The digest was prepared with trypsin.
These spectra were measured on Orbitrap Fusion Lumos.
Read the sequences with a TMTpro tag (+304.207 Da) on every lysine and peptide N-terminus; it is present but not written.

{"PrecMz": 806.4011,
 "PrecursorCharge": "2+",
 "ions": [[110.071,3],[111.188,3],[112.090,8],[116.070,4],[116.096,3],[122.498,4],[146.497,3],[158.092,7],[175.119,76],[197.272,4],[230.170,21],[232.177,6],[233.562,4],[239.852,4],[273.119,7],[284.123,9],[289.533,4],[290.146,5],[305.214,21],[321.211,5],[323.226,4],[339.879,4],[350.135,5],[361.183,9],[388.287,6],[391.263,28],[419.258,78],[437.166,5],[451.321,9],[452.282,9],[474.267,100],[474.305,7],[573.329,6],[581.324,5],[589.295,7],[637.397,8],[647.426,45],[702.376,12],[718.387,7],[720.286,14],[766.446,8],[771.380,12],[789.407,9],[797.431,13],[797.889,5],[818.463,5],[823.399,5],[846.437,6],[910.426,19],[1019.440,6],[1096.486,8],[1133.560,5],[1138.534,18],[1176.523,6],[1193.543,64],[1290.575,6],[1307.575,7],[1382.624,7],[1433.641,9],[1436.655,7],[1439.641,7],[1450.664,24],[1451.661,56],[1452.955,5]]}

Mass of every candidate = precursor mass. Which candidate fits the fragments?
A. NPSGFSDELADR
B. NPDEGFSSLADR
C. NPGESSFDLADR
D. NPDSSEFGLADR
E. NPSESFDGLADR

C
Count the b and y ions that match: 8 for A, 8 for B, 14 for C, 8 for D and 8 for E.

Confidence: 99%
Annotated peaks:
m/z 175.12: y1
m/z 290.15: y2
m/z 361.18: y3
m/z 474.27: y4
m/z 589.30: y5
m/z 823.40: y7
m/z 910.43: y8
m/z 1096.49: y10
m/z 1193.54: y11
m/z 419.26: b1
m/z 573.33: b3
m/z 702.38: b4
m/z 789.41: b5
m/z 1138.53: b8
m/z 158.09: y1-NH3
m/z 273.12: y2-NH3
m/z 1176.52: y11-NH3
m/z 391.26: a1
m/z 797.89: precursor-NH3(2+)
m/z 284.12: internal PGE
m/z 350.14: internal SFD
m/z 437.17: internal SSFD
m/z 305.21: cleaved tag